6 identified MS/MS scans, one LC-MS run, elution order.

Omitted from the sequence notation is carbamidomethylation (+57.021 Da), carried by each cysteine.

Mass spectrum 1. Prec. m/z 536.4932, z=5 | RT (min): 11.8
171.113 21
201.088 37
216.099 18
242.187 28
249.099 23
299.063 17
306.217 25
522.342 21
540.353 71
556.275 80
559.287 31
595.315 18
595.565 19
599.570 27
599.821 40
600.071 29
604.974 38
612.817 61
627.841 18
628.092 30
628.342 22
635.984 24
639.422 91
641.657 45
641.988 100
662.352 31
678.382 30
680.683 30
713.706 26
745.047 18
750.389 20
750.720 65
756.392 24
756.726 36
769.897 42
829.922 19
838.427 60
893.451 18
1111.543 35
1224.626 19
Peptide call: GLIKQVVQHHSQVIYTRATKGDEA, very likely, 90%
Ions assigned:
171.113 → b2
201.088 → y2-H2O
216.099 → SQ internal
242.187 → IK internal
522.342 → b5-H2O
540.353 → b5
556.275 → y10++
559.287 → y15+++
604.974 → y16+++
612.817 → y11++
639.422 → b6
662.352 → y12++
678.382 → b12++
680.683 → y18+++
713.706 → y19+++
756.392 → y20+++
756.726 → y20+++ M+1
769.897 → y14++
838.427 → y15++
1111.543 → y10
1224.626 → y11

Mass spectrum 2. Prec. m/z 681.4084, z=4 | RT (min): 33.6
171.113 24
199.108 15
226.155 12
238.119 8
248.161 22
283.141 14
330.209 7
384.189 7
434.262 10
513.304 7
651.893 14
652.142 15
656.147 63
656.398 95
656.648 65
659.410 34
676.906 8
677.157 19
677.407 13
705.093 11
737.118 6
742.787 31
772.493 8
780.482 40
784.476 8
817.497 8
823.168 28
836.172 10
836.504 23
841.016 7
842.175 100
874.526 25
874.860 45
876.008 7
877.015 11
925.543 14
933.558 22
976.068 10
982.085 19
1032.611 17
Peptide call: TPGQILIRYQVQRANIVIPKSVTK, very likely, 90%
Ions assigned:
171.113 → a2
199.108 → b2
226.155 → PK internal
238.119 → b3-H2O
248.161 → y2
283.141 → PGQ internal
330.209 → y6++
384.189 → b4
434.262 → y4
513.304 → PKSVT internal
656.147 → y23++++
656.398 → y23++++ M+1
656.648 → y23++++ M+2
659.410 → y6
676.906 → prec-H2O++++
677.157 → prec-NH3++++
677.407 → prec-NH3++++ M+1
705.093 → y18+++
742.787 → y19+++
772.493 → y7
780.482 → y20+++
823.168 → y21+++
841.016 → y15++
842.175 → y22+++
874.526 → y23+++
874.860 → y23+++ M+1
976.068 → b17++
1032.611 → b18++

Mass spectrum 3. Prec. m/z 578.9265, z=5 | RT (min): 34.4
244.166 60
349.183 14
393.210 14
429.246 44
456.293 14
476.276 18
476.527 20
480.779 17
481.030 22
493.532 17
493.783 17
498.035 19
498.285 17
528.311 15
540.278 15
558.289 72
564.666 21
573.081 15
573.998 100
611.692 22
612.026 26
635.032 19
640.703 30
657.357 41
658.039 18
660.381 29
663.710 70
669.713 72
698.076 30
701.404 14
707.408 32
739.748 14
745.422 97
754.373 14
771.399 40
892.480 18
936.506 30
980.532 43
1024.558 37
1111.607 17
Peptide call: IARIAREAGVERFIHLSSLNVEANPK, very likely, 90%
Ions assigned:
244.166 → y2
429.246 → y4
528.311 → b14+++
540.278 → y5-H2O
558.289 → y5
573.998 → b15+++
611.692 → b16+++
612.026 → b16+++ M+1
640.703 → b17+++
657.357 → y6
669.713 → b18+++
707.408 → b19+++
745.422 → b20+++
754.373 → y7-NH3
771.399 → y7

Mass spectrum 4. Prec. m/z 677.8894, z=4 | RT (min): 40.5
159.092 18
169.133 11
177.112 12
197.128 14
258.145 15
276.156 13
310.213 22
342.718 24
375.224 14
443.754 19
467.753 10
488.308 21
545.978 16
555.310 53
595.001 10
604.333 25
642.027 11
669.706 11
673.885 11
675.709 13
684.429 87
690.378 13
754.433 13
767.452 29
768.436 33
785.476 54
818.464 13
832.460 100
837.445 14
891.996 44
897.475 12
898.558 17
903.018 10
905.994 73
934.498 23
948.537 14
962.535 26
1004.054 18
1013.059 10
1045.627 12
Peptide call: APQRVSKHYARGALQFLTPVLVEK, very likely, 90%
Ions assigned:
169.133 → PV-CO internal
197.128 → PV internal
258.145 → y2-H2O
276.156 → y2
310.213 → PVL internal
342.718 → y6++
375.224 → y3
443.754 → b8-H2O++
488.308 → y4
555.310 → b15+++
604.333 → b16+++
642.027 → b17+++
675.709 → b18+++
684.429 → y6
767.452 → b7
768.436 → b14++
785.476 → y7
832.460 → b15++
897.475 → b16-NH3++
898.558 → y8
903.018 → y16++
905.994 → b16++
962.535 → b17++
1004.054 → b18-H2O++
1013.059 → b18++
1045.627 → y9

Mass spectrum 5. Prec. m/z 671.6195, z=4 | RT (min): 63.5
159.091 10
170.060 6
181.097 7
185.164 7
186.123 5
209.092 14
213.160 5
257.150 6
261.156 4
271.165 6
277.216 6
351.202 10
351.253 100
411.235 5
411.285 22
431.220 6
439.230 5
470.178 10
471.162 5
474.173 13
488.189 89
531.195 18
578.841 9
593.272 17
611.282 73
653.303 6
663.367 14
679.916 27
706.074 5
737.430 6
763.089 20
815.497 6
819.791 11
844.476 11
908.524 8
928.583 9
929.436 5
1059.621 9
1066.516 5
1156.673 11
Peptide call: EPGLGDWLKDVDVRVQFGLQVGKK, very likely, 90%
Ions assigned:
159.091 → immonium W
209.092 → b2-H2O
679.916 → y12++
737.430 → y13++
763.089 → y20+++
819.791 → y22+++
844.476 → y15++
908.524 → y16++
Looks chimeric with: WPMLIQTLVNK (2+), giving y2 261.156, y7 815.497, y8 928.583, y9 1059.621, y10 1156.673

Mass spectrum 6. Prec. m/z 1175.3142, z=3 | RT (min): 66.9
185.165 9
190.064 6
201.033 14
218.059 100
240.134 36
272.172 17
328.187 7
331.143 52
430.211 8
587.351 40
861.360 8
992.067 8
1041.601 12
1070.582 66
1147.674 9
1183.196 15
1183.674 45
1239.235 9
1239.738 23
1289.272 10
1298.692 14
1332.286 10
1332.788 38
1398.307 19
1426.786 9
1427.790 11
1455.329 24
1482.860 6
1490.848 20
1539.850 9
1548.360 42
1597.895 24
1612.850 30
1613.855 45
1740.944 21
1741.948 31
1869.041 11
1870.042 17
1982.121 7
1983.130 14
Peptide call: GCIVDANMSVLALVVLKKGEKDIPGLTDTTIPR, very likely, 90%
Ions assigned:
190.064 → a2
218.059 → b2
272.172 → y2
328.187 → IVD internal
331.143 → b3
430.211 → b4
587.351 → y5
861.360 → b8
1070.582 → y10
1183.674 → y11
1239.235 → y23++
1239.738 → y23++ M+1
1298.692 → y12
1332.286 → y25++
1426.786 → y13
1427.790 → y13 M+1
1612.850 → y15
1613.855 → y15 M+1
1740.944 → y16
1741.948 → y16 M+1
1869.041 → y17
1870.042 → y17 M+1
1982.121 → y18
1983.130 → y18 M+1

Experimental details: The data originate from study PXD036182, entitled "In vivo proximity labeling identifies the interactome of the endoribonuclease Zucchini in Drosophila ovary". Sample species: Drosophila melanogaster. Recorded for this sample: material: ovary; genotype: transgenic Zucchini-TurboID; treatment: bait: Zucchini-TurboID; extract: streptavidin-enriched biotinylated peptides. Protein digestion was performed with trypsin. The instrument in this experiment was Orbitrap Eclipse; ions were fragmented by HCD.